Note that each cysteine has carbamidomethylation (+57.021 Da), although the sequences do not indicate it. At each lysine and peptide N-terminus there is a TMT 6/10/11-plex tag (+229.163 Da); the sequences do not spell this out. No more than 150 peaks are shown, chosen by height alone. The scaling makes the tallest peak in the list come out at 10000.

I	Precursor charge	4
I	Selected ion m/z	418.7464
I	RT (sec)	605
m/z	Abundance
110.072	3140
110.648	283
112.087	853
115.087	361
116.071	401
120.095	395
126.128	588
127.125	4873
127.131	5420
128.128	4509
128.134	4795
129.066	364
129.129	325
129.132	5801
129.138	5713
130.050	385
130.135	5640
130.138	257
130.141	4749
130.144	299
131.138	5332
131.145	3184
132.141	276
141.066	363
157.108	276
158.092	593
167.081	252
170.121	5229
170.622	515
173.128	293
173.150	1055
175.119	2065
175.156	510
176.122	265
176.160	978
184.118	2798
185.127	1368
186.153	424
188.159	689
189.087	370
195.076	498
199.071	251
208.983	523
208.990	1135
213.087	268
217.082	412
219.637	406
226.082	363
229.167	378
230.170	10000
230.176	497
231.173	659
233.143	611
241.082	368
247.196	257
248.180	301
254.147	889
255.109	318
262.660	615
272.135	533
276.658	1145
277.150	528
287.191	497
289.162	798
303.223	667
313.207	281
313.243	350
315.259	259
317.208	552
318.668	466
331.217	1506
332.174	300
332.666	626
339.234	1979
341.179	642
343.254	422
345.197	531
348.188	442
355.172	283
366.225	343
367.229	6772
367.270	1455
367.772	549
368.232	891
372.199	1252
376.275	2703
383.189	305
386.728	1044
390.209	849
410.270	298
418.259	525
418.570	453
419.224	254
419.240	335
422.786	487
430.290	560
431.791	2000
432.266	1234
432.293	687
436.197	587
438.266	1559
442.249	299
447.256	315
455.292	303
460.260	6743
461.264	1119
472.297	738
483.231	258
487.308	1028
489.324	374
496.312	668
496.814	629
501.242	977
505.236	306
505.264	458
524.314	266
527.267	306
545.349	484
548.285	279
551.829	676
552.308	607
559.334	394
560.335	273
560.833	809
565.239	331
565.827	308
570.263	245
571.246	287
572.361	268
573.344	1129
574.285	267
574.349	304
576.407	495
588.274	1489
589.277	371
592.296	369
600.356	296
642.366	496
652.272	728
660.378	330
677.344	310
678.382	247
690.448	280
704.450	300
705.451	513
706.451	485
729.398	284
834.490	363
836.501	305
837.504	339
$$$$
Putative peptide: HANEEEKK (99%)
Modified residues: only the fixed ones | Molecular formula: C64[13C]12H125N16[15N]3O22 | Monoisotopic mass: 1670.9560 Da | Mass error: +0.3 ppm | Share of listed intensity explained: 59% | Cleavages seen: 7 of 7 | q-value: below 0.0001 | Protein's organism: Homo sapiens
Assigned peaks:
376.275	y1+
367.270	y2++
431.791	y3++
496.312	y4++
560.833	y5++
367.229	b1+
184.118	b1++
438.266	b2+
219.637	b2++
552.308	b3+
276.658	b3++
341.179	b4++
422.786	y3-H2O++
487.308	y4-H2O++
551.829	y5-H2O++
332.174	b4-H2O++
332.666	b4-NH3++
339.234	a1+
410.270	a2+
524.314	a3+
110.072	imm. H
230.170	whole tag
126.128	reporter
127.125	reporter
127.131	reporter
128.128	reporter
128.134	reporter
129.129	reporter
129.132	reporter
129.138	reporter
130.135	reporter
130.138	reporter
130.141	reporter
130.144	reporter
131.138	reporter
131.145	reporter
132.141	reporter isotope
231.173	whole tag isotope
367.772	y2++ isotope
368.232	b1+ isotope
432.293	y3++ isotope
496.814	y4++ isotope

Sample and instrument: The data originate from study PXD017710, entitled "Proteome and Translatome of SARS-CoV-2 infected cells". Organism of origin: Homo sapiens. The proteins had been digested by trypsin. Spectra from Q Exactive HF, fragmentation method HCD.